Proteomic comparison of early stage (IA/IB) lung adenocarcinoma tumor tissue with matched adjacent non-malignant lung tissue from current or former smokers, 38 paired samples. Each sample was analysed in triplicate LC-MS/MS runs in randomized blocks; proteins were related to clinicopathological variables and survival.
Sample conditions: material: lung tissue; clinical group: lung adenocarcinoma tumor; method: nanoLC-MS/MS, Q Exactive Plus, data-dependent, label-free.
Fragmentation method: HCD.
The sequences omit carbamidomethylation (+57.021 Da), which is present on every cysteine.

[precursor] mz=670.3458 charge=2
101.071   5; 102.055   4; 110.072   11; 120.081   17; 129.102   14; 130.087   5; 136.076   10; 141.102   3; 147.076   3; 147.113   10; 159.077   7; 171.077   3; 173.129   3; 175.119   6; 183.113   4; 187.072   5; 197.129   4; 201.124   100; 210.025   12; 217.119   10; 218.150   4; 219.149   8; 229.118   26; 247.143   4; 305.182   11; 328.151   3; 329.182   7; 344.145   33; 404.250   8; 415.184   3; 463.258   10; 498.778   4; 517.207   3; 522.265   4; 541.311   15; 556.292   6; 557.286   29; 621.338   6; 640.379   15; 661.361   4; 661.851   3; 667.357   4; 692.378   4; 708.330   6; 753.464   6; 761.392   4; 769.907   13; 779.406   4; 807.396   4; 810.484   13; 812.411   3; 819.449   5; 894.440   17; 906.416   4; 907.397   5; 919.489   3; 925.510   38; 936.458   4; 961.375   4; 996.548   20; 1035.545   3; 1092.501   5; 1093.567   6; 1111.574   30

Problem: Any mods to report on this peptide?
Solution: Yes, list deamidation on N5.

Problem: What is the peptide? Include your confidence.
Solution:
#1 DIDAN(deam)GIVHVSAK (prob. 99%)

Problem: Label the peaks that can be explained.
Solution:
110.072 immonium H
129.102 y_1-H2O+
130.087 y_1-NH3+
147.113 y_1+
159.077 int. SA
187.072 int. DA
201.124 a_2+
218.150 y_2+
229.118 b_2+
305.182 y_3+
344.145 b_3+
404.250 y_4+
415.184 b_4+
463.258 y_9++
498.778 y_10++
541.311 y_5+
556.292 y_11++
640.379 y_6+
753.464 y_7+
810.484 y_8+
925.510 y_9+
996.548 y_10+
1093.567 y_11-H2O+
1111.574 y_11+

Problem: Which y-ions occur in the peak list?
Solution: y1, y2, y3, y4, y5, y6, y7, y8, y9, y10 and y11.

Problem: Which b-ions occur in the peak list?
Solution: b2, b3 and b4.

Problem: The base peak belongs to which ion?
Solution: Assignment for m/z 201.124: a_2+, i.e. the first 2 residues (DI), charge 1+, minus CO.